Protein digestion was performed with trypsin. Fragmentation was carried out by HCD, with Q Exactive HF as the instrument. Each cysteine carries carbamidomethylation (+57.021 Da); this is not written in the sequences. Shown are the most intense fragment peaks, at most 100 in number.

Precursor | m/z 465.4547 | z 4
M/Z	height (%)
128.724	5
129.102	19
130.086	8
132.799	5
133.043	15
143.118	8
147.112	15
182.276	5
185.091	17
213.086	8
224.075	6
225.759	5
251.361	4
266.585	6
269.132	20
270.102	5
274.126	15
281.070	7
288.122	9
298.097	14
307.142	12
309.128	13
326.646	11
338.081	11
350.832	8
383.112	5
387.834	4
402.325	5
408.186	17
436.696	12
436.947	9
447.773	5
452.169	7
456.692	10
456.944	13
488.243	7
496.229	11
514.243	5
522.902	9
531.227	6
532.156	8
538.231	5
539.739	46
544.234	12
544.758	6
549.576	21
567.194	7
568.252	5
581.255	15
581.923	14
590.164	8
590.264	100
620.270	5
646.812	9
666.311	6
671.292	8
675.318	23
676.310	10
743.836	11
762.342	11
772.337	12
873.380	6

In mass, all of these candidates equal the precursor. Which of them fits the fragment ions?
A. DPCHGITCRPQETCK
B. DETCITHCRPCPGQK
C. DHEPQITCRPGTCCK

Best fit: A

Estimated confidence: 99%
Marked peaks:
129.102: y1-H2O
130.086: y1-NH3
133.043: immonium C(cam)
147.112: y1
185.091: a2
213.086: b2
270.102: int(CH-CO)
298.097: int(CH)
307.142: y2
408.186: y3
436.696: y14^4
436.947: y14^4 13C
452.169: int(PCHG)
496.229: y12^3
531.227: y8-NH3^2
539.739: y8^2
549.576: y13^3
567.194: b5
581.255: y9-H2O^2
581.923: y14^3
590.264: y9^2
620.270: prec^3
646.812: y10^2
666.311: y11-H2O^2
675.318: y11^2
743.836: y12^2
762.342: y6